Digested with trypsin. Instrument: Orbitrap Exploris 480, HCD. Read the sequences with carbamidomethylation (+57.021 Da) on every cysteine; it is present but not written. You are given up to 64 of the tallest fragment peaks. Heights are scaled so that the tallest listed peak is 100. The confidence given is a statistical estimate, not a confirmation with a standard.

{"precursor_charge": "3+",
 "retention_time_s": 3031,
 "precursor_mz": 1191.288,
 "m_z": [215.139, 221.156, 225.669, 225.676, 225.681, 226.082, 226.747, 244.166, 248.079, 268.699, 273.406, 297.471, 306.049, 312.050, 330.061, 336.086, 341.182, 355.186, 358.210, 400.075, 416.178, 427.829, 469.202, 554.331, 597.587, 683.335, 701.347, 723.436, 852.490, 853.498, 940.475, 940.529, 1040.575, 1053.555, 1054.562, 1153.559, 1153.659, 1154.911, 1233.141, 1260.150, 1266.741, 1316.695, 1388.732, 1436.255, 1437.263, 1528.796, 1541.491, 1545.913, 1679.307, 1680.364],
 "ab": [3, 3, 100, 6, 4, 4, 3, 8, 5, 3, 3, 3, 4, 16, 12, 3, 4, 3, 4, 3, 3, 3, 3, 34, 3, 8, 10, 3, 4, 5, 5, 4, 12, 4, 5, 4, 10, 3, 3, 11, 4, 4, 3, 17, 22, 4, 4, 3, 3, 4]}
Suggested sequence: TIATENAPAAIGPYVQGVDLGNMIITSGQIPVNPK + a sodium ion in place of a proton (+21.982 Da) (site open) [0.40] or something else [0.60]
Precursor neutral mass: 3570.842 Da
Fragment matches: 554.331 y5; 1436.255 y28++; 1040.575 y10; 1260.150 y24++; 1153.659 y11; 701.347 b7; 244.166 y2; 683.335 b7-H2O; 940.475 b10; 341.182 y3-NH3; 1316.695 y25++; 852.490 y8; 358.210 y3; 1053.555 b11; 1266.741 y12; 1528.796 y30++; 416.178 int. ATEN; 215.139 b2